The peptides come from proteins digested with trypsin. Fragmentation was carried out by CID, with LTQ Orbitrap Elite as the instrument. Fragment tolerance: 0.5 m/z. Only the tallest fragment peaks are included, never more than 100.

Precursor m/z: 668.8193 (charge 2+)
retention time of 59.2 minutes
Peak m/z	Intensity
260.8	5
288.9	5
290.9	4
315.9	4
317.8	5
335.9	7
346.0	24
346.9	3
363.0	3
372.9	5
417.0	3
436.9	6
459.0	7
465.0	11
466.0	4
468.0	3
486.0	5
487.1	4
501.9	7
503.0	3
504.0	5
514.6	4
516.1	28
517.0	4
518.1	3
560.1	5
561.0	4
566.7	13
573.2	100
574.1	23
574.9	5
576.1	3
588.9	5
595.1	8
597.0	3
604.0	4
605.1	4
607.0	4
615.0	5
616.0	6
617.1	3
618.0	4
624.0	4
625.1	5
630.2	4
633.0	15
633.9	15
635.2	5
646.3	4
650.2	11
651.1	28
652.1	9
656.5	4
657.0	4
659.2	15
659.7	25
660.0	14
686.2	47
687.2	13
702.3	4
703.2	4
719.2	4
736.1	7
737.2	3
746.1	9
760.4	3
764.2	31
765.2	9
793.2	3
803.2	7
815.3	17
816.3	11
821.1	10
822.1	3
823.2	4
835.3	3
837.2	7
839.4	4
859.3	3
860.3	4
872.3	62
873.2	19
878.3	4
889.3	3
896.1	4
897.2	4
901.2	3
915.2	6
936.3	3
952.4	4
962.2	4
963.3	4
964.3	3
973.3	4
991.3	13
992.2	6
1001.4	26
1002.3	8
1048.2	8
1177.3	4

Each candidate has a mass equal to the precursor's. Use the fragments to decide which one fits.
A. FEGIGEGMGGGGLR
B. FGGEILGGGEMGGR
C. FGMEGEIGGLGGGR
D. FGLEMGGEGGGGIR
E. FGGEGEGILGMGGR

Answer: C
The counts of b and y ions that match are 10 for A, 7 for B, 20 for C, 10 for D and 9 for E.

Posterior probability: 99%
Peak annotations: 573.2 y7, 872.3 y10, 686.2 y8, 764.2 b7, 651.1 b6, 516.1 y6, 1001.4 y11, 659.7 p-H2O^2, 346.0 y4, 574.1 y7 M+1, 873.2 y10 M+1, 815.3 y9, 633.0 b6-H2O, 687.2 y8 M+1, 991.3 b10, 566.7 y12^2, 465.0 b4, 816.3 y9 M+1, 821.1 b8, 746.1 b7-H2O, 652.1 b6 M+1, 765.2 b7 M+1, 1002.3 y11 M+1, 459.0 y5, 335.9 b3, 803.2 b8-H2O, 992.2 b10 M+1, 504.0 b5-H2O, 288.9 y3, 878.3 b9, 517.0 y6 M+1, 466.0 b4 M+1, 860.3 b9-H2O, 973.3 b10-H2O, 822.1 b8 M+1